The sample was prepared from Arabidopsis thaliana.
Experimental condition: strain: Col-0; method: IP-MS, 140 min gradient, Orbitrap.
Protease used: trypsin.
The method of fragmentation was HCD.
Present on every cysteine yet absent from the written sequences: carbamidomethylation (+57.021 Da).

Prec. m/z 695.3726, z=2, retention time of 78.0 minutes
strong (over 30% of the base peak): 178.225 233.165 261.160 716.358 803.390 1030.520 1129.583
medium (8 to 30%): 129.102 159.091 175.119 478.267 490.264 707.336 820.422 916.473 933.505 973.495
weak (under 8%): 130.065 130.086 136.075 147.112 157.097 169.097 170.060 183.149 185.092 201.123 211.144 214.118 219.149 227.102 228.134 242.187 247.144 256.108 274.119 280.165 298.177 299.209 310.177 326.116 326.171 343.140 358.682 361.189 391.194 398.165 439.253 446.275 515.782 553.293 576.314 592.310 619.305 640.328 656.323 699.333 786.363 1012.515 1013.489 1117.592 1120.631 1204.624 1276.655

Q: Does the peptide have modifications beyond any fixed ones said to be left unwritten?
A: No modifications to list.

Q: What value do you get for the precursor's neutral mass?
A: M = (m/z − 1.00728) × 2 = 1388.731 Da.

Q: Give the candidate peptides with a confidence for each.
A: IFVGGLSPEVTDR
P(correct): 0.99

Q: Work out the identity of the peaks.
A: [(1030.520, "y_10"), (1129.583, "y_11"), (233.165, "a_2"), (261.160, "b_2"), (803.390, "y_7"), (716.358, "y_6"), (973.495, "y_9"), (175.119, "y_1"), (916.473, "y_8"), (490.264, "y_4"), (129.102, "int. VG-CO"), (219.149, "int. FV-CO"), (1276.655, "y_12"), (699.333, "y_6-NH3"), (358.682, "y_6^2+"), (214.118, "int. VGG"), (228.134, "int. GGL"), (157.097, "int. VG"), (391.194, "y_3"), (201.123, "int. LS"), (1012.515, "y_10-H2O"), (227.102, "int. PE"), (247.144, "int. FV"), (1013.489, "y_10-NH3"), (326.171, "int. PEV"), (361.189, "int. FVGG"), (280.165, "int. LSP-H2O"), (298.177, "int. LSP"), (786.363, "y_7-NH3"), (185.092, "int. SP"), (619.305, "y_5")]

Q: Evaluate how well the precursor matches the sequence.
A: The calculated m/z comes out at 695.3723, for an error of +0.5 ppm.

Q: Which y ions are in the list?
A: y1, y3, y4, y5, y6, y7, y8, y9, y10, y11 and y12.

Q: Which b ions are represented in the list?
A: b2.

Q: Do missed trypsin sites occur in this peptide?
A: Count: 0.